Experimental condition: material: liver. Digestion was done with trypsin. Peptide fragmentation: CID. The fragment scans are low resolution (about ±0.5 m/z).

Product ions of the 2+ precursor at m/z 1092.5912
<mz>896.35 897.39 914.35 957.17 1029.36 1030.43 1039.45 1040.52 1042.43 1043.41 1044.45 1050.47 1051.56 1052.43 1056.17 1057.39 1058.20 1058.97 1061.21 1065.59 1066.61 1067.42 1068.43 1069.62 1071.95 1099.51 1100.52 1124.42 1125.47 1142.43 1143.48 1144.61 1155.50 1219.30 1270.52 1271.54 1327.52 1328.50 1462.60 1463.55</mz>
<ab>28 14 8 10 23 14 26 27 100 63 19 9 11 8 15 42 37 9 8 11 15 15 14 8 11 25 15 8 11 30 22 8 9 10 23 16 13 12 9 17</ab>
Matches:
1. [+57.0215]-TILSNQTVDIPENVEITLK: very low, 35%
Matched peaks: y9 1042.43, y10 1155.50, y11 1270.52, y17^2+ 957.17, b8 914.35, b9 1029.36, b10 1142.43, b8-H2O 896.35, b10-H2O 1124.42, b10-NH3 1125.47, b9 iso1 1030.43, y9 iso1 1043.41, b10 iso1 1143.48, y11 iso1 1271.54